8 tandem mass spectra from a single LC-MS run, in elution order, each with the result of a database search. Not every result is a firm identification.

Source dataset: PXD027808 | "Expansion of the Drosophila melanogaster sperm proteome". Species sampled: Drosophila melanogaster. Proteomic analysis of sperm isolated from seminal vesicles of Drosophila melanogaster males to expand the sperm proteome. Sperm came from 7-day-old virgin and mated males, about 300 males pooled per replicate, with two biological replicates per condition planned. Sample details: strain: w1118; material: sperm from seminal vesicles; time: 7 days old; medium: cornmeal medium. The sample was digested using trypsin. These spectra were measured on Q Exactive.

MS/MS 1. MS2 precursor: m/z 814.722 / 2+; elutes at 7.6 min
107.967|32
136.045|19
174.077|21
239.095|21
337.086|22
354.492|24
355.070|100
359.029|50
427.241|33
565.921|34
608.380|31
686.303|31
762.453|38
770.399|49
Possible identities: unidentified

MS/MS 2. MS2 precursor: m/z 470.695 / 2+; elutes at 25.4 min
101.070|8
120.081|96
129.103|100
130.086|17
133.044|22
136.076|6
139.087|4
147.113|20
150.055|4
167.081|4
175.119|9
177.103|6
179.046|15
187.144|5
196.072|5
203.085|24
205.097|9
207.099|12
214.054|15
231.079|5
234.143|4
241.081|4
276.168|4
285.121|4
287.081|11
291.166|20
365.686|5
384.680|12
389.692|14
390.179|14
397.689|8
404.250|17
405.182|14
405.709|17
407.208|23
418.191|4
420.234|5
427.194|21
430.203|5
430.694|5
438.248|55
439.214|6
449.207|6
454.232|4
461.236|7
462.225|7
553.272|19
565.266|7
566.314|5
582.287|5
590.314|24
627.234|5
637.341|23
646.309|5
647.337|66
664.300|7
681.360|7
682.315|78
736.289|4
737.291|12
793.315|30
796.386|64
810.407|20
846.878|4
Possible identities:
1. FGC(+57.02)DENAK (prob. 0.65)
Fragment assignments: imm(F) at 120.08 | y_1-H2O+ at 129.10 | y_1-NH3+ at 130.09 | imm(C(cam)) at 133.04 | y_1+ at 147.11 | a_2+ at 177.10 | b_2+ at 205.10 | y_4+ at 461.24 | y_6+ at 736.29 | y_7+ at 793.32

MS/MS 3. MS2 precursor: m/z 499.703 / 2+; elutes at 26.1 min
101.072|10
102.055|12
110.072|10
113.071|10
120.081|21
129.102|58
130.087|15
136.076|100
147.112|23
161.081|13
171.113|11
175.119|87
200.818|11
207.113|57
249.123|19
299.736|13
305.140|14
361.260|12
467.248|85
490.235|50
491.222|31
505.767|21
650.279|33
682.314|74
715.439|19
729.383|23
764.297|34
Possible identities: none found

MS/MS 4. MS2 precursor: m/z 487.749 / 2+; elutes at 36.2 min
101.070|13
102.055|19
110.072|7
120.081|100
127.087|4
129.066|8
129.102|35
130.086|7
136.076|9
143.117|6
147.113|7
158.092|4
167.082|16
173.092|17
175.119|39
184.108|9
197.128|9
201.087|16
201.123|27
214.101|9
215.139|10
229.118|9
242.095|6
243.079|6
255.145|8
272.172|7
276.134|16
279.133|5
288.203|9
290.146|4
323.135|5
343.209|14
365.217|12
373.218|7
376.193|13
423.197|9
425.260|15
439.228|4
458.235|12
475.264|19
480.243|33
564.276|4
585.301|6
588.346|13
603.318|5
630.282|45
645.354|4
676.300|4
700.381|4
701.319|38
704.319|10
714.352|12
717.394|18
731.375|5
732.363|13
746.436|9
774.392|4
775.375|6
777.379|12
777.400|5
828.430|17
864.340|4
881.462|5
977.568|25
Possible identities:
1. KNFC(+57.02)HIR (prob. 0.80)
Fragment assignments: imm(H) at 110.07 | imm(F) at 120.08 | y_1-NH3+ at 158.09 | y_1+ at 175.12 | y_2+ at 288.20 | y_3+ at 425.26 | y_4+ at 585.30 | y_5+ at 732.36

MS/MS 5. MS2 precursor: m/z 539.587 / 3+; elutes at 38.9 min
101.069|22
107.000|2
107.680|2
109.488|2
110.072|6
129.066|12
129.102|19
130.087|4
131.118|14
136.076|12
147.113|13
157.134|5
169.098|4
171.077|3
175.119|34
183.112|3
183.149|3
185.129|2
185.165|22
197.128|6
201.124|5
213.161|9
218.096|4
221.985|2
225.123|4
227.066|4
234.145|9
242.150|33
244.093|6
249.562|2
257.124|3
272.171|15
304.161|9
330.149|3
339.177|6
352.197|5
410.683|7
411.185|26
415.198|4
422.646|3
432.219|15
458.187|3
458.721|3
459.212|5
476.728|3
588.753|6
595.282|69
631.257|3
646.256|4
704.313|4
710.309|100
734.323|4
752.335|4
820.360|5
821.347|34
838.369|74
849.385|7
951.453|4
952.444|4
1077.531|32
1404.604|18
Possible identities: no peptide assigned
Several fragments fit a peptide of similar m/z: GALQDYQER, 2+, precursor 540.26. Ions: b_2+ at 129.07 | y_1+ at 175.12 | b_3+ at 242.15 | y_2+ at 304.16 | y_3+ at 432.22 | y_4+ at 595.28 | y_5+ at 710.31 | y_6+ at 838.37 | y_7+ at 951.45

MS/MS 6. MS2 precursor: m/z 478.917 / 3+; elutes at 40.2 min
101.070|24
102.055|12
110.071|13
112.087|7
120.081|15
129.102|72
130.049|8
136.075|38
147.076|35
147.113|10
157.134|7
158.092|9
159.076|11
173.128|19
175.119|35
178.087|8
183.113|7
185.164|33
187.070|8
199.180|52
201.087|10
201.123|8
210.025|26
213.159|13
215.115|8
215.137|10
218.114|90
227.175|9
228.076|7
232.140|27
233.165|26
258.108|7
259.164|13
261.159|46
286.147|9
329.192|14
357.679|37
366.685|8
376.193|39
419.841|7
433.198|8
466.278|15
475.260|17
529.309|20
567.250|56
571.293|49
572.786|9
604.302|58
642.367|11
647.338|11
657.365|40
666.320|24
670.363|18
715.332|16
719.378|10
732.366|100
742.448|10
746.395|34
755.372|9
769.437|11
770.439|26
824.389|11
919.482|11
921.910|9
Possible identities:
1. RQTQGVVVGYDGR (prob. 0.75)
Fragment assignments: imm(Q) at 101.07 | imm(R-NH3) at 112.09 | imm(Y) at 136.08 | y_1-NH3+ at 158.09 | y_1+ at 175.12 | y_2-NH3+ at 215.12 | y_2+ at 232.14 | b_5++ at 286.15 | y_5+ at 567.25 | b_5+ at 571.29 | a_6+ at 642.37 | y_6+ at 666.32 | b_6+ at 670.36 | b_7+ at 769.44

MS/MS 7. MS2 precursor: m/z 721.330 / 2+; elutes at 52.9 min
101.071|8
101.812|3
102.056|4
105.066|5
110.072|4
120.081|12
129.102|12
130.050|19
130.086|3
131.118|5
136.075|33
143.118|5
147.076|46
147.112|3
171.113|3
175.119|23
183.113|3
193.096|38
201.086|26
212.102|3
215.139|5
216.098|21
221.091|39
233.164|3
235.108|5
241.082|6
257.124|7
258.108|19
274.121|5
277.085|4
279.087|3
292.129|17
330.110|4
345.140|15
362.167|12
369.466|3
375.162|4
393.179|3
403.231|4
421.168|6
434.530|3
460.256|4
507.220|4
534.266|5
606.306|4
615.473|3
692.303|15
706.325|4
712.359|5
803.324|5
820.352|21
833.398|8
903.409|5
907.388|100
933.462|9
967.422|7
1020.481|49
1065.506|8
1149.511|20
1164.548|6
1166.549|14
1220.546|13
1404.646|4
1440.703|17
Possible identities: no reliable match

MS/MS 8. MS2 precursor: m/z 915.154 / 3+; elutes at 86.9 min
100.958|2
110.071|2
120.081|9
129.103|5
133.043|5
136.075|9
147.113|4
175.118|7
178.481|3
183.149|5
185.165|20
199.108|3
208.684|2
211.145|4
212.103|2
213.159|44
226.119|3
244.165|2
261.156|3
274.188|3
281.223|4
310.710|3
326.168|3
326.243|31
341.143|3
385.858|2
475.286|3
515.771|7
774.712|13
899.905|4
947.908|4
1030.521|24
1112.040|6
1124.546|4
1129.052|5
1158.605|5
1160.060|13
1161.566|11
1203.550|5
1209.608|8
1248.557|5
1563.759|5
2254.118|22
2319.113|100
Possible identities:
1. IVIVPLDLSGM(+15.99)DGNELKDTLETINK (prob. 0.90)
Fragment assignments: y_1-H2O+ at 129.10 | y_1+ at 147.11 | int(PL-CO) at 183.15 | a_2+ at 185.17 | int(PL) at 211.15 | b_2+ at 213.16 | y_2+ at 261.16 | int(PLD) at 326.17 | b_3+ at 326.24 | y_4+ at 475.29 | y_21++ at 1160.06 | y_22++ at 1209.61 | y_21+ at 2319.11